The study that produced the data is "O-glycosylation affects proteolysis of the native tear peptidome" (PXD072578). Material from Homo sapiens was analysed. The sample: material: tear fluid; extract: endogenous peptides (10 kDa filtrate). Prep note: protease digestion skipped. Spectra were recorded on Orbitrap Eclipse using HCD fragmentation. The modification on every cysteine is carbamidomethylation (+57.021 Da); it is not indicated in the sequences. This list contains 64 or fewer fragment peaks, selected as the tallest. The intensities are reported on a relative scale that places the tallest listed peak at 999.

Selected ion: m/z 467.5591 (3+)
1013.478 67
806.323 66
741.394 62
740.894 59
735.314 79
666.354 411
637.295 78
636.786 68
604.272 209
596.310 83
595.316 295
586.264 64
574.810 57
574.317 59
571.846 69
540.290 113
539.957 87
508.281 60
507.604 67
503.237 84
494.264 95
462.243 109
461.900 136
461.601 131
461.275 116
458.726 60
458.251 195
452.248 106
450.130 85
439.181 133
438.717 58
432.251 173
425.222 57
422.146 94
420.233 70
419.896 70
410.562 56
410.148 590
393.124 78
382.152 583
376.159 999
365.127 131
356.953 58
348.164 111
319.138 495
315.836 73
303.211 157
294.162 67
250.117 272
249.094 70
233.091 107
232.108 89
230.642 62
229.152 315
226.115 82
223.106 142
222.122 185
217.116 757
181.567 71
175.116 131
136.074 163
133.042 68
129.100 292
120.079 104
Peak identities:
133.04 immonium C(cam)
136.07 immonium Y
175.12 y1
303.21 y2
432.25 y3
503.24 b4
586.26 b5-H2O
595.32 y4
604.27 b5
636.79 y10(2+)
666.35 y5
735.31 b6
1013.48 y8
Leading candidate: KCVDTMAYEKR
Conf.: 0.99
Error: -2.4 ppm
Matched intensity: 19%
Bonds covered: 9 of 10
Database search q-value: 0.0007
Source protein: Secretoglobin family 1D member 1 (SCGB1D1, O95968)
Species: Homo sapiens
Neutral mass: 1399.655 Da